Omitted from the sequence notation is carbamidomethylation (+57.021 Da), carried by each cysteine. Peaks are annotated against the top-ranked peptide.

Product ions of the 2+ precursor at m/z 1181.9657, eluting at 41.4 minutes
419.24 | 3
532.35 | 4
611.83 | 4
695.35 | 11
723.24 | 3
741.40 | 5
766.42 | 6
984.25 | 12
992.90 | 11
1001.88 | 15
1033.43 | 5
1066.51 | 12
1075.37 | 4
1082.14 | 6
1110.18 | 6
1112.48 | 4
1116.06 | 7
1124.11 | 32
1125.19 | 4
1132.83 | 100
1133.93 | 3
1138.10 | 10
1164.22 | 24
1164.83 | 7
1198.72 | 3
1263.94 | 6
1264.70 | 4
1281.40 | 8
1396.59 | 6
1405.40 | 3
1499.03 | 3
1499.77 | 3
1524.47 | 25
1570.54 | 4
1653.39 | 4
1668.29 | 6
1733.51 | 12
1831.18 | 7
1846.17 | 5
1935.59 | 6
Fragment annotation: 419.24 y_3 +RED, 532.35 y_4 +L, 695.35 y_5 +Y, 766.42 y_6 +A, 1281.40 y_10, 1396.59 y_11 +D, 1524.47 y_13 +GA, 1653.39 y_14 +E, 1935.59 y_16 +S[Phospho]D, 1082.14 b_10, 1668.29 b_15, 1033.43 y_18-H3PO4++, 741.40 b_7-H3PO4, 984.25 b_10-H3PO4, 1112.48 b_11-H3PO4, 1570.54 b_15-H3PO4, 1733.51 b_16-H3PO4, 1001.88 b_18-H3PO4++, 1066.51 b_19-H3PO4++, 1132.83 prec-H3PO4++
Best hit: AQEVS[Phospho]DEGADQEEEAYLRED
Assignment confidence: 99%
Modified residues: phosphorylation on S5
Calculated mass: 2361.9122 Da
Precursor mass error: +2.0 ppm
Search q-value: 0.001
Protein match: Diablo IAP-binding mitochondrial protein (Diablo, Q9JIQ3)
Position in protein: 218-237
Order not shown by the fragments: A1-V4, S5-D6, G8-A9, Q11-E14, R18-D20

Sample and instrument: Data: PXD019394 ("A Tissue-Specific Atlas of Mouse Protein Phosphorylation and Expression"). The sample under study is from Mus musculus. The sample: run type: fraction series; material: testis; extract: phosphopeptides, SCX-IMAC enrichment; fraction: 3. Protease for the digest: trypsin. How were the spectra acquired? On LTQ Orbitrap, using CID. Fragment tolerance: 0.5 m/z.